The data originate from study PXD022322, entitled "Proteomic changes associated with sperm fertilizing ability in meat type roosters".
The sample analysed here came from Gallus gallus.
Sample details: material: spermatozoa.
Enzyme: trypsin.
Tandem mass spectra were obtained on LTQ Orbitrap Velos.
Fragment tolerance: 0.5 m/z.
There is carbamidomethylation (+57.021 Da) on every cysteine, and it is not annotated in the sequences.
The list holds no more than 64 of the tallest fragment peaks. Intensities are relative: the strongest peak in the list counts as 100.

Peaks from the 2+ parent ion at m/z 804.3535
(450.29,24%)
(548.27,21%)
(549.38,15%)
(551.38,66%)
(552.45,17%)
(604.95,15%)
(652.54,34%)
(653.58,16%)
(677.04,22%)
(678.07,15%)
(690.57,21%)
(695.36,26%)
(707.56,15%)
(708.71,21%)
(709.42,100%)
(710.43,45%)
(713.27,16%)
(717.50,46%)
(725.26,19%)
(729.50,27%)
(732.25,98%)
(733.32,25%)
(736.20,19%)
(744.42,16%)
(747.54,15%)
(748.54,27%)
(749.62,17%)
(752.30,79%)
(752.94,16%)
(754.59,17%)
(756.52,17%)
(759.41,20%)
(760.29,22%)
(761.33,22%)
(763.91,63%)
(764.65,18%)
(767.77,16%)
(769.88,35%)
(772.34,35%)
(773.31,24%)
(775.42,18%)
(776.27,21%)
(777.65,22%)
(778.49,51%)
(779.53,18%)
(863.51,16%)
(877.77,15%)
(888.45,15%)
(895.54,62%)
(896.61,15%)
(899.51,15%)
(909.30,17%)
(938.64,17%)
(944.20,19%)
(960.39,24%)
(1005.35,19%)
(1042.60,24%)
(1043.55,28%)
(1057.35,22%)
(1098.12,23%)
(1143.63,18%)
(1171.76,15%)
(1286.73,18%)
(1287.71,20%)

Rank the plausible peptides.
1. SSFDEM[+15.9949]VSGTTFQR 0.99

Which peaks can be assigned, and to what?
y3 (450.29), b5-18 (548.27), y4 (551.38), y4 M+1 (552.45), y5 (652.54), y5 M+1 (653.58), b6-18 (695.36), y6 (709.42), y6 M+1 (710.43), b6 (713.27), y12^2 (717.50), y8 (895.54), y8 M+1 (896.61), b8 (899.51), y9 (1042.60), y11 (1286.73)